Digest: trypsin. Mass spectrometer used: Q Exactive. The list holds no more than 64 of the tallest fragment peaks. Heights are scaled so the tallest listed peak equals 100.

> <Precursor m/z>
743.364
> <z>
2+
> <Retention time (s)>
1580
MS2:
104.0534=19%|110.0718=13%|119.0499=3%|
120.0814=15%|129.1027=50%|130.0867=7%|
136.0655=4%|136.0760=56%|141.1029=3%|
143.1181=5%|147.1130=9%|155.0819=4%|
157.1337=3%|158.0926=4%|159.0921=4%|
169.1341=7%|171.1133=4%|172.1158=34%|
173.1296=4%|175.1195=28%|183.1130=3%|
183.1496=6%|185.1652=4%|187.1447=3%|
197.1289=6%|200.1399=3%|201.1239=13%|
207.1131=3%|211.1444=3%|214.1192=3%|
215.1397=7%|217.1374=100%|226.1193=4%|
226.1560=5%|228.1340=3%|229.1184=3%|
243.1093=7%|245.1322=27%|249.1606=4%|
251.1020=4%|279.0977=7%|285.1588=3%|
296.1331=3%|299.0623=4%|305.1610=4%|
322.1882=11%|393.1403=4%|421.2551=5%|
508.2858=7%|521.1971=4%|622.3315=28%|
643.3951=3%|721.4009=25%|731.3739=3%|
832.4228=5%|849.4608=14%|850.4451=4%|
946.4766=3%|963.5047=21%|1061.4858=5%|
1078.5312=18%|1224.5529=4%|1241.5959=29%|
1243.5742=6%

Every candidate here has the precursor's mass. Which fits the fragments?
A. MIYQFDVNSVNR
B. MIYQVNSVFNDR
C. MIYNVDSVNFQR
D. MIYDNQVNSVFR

Final answer: D, MIYDNQVNSVFR. In terms of matched b and y ions, the counts are 4 for A, 4 for B, 4 for C and 11 for D.

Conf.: near certain, 99%
Ion assignments: y1 = 175.1195; y2 = 322.1882; y3 = 421.2551; y4 = 508.2858; y5 = 622.3315; y6 = 721.4009; y7 = 849.4608; y8 = 963.5047; y9 = 1078.5312; y10 = 1241.5959; b2 = 245.1322; y1-NH3 = 158.0926; y2-NH3 = 305.1610; y8-NH3 = 946.4766; a2 = 217.1374; internal QV-CO = 200.1399; internal VN = 214.1192; internal QV = 228.1340; internal NQ = 243.1093; internal YD-CO = 251.1020; internal YD = 279.0977; internal YDN = 393.1403; internal YDNQ = 521.1971; immonium M = 104.0534; immonium F = 120.0814; immonium Y = 136.0760